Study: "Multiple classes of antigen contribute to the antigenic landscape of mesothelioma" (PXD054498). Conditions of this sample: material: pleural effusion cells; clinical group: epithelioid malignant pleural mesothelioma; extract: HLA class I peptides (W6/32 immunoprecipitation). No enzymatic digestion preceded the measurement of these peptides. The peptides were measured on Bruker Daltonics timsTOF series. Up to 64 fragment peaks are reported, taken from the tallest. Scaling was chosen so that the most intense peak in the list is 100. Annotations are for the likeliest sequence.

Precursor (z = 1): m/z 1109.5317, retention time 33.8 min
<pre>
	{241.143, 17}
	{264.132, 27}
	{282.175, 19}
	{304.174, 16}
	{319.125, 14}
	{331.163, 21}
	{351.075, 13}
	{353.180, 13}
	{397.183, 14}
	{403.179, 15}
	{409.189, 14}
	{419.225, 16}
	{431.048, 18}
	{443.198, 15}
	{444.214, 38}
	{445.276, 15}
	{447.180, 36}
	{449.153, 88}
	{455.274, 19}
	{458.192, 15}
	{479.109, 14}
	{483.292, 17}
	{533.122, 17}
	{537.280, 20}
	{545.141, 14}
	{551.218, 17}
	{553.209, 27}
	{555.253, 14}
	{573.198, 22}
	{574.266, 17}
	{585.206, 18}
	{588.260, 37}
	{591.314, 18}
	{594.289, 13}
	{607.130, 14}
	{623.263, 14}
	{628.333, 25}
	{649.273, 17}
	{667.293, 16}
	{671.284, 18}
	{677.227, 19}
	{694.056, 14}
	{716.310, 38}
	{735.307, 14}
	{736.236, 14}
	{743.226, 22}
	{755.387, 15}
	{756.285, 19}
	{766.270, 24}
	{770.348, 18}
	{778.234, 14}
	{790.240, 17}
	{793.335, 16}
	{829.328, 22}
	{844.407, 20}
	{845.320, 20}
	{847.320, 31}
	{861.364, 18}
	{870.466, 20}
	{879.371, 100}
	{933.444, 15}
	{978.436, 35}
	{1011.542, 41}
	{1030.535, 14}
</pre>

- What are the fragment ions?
  b5 = 588.26, b6 = 716.31, b7-H2O = 861.36, b7 = 879.37, b8 = 978.44

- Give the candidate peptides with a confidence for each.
  SEIEEQYVL
Est. probability: 98%

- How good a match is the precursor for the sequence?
  Error in ppm: -4.0 (calculated m/z 1109.5361).

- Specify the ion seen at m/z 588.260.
  m/z 588.260 is labelled b5, which refers to the first 5 residues (SEIEE), charge 1+.